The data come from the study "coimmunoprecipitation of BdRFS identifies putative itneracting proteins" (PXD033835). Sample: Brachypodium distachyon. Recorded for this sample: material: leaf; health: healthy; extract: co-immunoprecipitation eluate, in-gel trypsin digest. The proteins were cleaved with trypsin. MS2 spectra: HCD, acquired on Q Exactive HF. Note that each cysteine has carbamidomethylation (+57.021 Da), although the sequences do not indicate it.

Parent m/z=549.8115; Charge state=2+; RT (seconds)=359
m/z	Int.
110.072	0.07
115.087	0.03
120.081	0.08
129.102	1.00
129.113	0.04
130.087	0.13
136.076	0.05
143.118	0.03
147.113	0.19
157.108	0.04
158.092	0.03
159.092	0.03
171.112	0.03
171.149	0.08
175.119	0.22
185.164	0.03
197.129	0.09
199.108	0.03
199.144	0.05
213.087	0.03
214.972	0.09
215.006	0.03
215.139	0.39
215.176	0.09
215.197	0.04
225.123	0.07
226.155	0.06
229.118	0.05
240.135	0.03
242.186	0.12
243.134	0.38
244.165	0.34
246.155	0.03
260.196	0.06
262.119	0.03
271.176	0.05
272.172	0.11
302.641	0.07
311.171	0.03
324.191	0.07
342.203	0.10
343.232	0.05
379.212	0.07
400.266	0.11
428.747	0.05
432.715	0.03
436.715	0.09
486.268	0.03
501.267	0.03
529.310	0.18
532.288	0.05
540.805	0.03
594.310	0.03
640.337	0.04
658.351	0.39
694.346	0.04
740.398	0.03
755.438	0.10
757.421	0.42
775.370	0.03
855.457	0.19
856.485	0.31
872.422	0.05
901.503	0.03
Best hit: ELVVEEKPR (prob. 0.99)
Chemical formula: C48H83N13O16; Error: +0.3 ppm; Bond coverage: 7 of 8; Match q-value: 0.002; Protein: 1,4-alpha-glucan branching enzyme (LOC100831694, A0A0Q3I8Q1); Neutral mass: 1097.608 Da
Fragment ions:
imm. R: 129.113
y1-H2O: 157.108
y1-NH3: 158.092
internal VV-CO: 171.149
y1: 175.119
internal VV: 199.144
a2: 215.139
b2-H2O: 225.123
internal KP: 226.155
internal VE: 229.118
b2: 243.134
y2: 272.172
b3-H2O: 324.191
b3: 342.203
y6++: 379.212
y3: 400.266
y7++: 428.747
y4: 529.310
prec-H2O++: 540.805
y5-H2O: 640.337
y5: 658.351
y6-NH3: 740.398
y6: 757.421
y7: 856.485